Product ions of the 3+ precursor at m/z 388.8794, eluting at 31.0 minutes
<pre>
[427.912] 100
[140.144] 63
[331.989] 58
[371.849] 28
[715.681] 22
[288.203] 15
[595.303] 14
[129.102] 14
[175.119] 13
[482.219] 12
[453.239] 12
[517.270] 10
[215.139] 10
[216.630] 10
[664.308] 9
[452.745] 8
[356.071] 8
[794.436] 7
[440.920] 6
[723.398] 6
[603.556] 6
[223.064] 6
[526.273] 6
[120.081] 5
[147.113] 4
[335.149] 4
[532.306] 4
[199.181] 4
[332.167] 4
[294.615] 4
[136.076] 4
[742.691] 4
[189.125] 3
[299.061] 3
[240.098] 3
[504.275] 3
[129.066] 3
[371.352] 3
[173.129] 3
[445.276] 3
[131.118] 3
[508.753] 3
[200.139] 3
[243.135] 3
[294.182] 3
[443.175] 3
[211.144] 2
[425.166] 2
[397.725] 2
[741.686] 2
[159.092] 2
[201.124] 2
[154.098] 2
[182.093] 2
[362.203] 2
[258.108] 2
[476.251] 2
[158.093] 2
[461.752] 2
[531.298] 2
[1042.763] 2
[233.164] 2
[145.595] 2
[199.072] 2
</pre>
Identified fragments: 120.081 immonium F, 158.093 y1-NH3, 175.119 y1, 215.139 a2, 243.135 b2, 335.149 y2, 362.203 y5 2+, 397.725 y6 2+, 453.239 y7-NH3 2+, 461.752 y7 2+, 482.219 y3, 517.270 y8-H2O 2+, 526.273 y8 2+, 595.303 y4, 723.398 y5, 794.436 y6
Matches:
1. LEQAKLFC(cam)R, probability 0.99
Modifications: carbamidomethylation on C8
Formula: C51H85N15O14S
Calculated mass: 1163.6121 Da
Precursor error: +3.6 ppm
Matched intensity: 20%
Cleavages seen: 8 of 8
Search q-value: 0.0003
Neutral mass: 1163.616 Da

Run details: Sample: Homo sapiens. Digest: trypsin. How were the spectra acquired? On Q Exactive, using HCD.